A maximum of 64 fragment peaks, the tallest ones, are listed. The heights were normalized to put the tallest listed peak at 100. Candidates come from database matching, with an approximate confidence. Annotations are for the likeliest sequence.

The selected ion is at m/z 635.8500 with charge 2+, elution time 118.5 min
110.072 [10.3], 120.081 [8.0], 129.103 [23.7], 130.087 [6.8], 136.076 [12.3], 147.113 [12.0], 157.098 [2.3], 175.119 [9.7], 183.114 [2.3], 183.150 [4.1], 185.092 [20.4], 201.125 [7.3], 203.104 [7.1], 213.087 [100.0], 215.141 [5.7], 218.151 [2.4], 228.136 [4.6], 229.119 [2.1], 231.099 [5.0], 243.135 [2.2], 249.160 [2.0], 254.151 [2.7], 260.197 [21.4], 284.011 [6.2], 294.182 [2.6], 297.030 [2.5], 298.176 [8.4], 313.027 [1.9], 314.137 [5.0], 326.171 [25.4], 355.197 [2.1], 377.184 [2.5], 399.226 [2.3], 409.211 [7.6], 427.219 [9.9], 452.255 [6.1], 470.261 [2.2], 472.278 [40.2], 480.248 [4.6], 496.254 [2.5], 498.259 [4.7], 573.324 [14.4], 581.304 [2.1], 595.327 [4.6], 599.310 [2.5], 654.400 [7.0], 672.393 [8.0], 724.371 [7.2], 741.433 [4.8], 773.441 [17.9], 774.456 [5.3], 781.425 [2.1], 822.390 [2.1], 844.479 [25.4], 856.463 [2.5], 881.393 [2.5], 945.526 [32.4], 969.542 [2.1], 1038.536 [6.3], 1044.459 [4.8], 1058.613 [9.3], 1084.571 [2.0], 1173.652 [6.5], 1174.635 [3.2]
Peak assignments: 129.10 -> y1-18, 130.09 -> y1-17, 147.11 -> y1, 183.11 -> TV-18 internal, 185.09 -> a2, 201.13 -> TV internal, 213.09 -> b2, 215.14 -> IT internal, 229.12 -> DI internal, 260.20 -> y2, 298.18 -> a3, 314.14 -> TPD internal, 326.17 -> b3, 399.23 -> a4, 409.21 -> b4-18, 427.22 -> b4, 470.26 -> a5, 472.28 -> y4, 480.25 -> b5-18, 498.26 -> b5, 573.32 -> y5, 599.31 -> b6, 672.39 -> y6, 773.44 -> y7, 844.48 -> y8, 945.53 -> y9, 1058.61 -> y10
Peptide: PDITATVTPDLK - 99%
Modified residues: none; Theoretical neutral mass: 1269.6816 Da; Intensity explained: 72%; Bond coverage: 9 of 11; Protein: Phosphoribosylformylglycinamidine synthase (PFAS, O15067); Location: 832-843; Protein's organism: Homo sapiens; Stretches of unproven order: P1-D2, P9-D10

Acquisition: Source species: Homo sapiens. Conditions of this sample: strain: HEK293T; material: cells; method: Q Exactive, data-dependent MS/MS. MS2 fragmentation method: HCD.